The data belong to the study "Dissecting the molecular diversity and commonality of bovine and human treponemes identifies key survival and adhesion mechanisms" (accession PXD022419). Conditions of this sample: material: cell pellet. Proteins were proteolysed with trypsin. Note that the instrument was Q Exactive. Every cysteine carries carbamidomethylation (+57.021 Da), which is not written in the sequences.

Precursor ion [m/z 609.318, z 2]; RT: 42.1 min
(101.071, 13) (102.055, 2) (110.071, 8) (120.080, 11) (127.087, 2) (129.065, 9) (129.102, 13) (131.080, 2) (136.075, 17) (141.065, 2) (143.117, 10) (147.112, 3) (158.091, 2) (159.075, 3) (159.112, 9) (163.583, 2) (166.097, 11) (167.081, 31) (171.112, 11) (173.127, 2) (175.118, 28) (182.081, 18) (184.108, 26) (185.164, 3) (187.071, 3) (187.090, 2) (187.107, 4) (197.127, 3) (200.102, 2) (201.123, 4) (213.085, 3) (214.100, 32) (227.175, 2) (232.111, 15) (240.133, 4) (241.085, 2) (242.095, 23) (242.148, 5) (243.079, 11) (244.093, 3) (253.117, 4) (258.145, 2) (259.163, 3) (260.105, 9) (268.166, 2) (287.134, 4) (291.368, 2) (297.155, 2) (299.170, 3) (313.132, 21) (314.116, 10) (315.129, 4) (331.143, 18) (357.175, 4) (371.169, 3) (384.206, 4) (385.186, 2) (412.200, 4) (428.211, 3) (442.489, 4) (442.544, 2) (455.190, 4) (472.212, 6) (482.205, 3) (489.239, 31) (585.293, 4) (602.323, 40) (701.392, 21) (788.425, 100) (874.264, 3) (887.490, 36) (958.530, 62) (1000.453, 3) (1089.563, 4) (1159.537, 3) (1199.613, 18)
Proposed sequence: QMAVSVIGQER
ID confidence: 99%
Modifications: none; Explained intensity: 64%; Bonds covered: 8 of 10; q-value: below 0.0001; Protein: AAA+ ATPase domain-containing protein (HMPREF9195_01907, A0AA87TEF9); Location: 18-28; Observed mass: 1216.621 Da; Order taken from the database: G8-E10
Fragment ions: 101.071 -> a1, 102.055 -> immonium E, 143.117 -> AV-CO internal, 158.091 -> y1-NH3, 159.112 -> VS-CO internal, 171.112 -> AV internal, 175.118 -> y1, 187.107 -> VS internal, 232.111 -> a2, 240.133 -> AVS-H2O internal, 242.095 -> b2-H2O, 243.079 -> b2-NH3, 258.145 -> AVS internal, 260.105 -> b2, 287.134 -> y2-NH3, 299.170 -> IGQ internal, 313.132 -> b3-H2O, 314.116 -> b3-NH3, 315.129 -> GQE internal, 331.143 -> b3, 412.200 -> b4-H2O, 428.211 -> IGQE internal, 472.212 -> y4-NH3, 489.239 -> y4, 585.293 -> y5-NH3, 602.323 -> y5, 701.392 -> y6, 788.425 -> y7, 887.490 -> y8, 958.530 -> y9, 1089.563 -> y10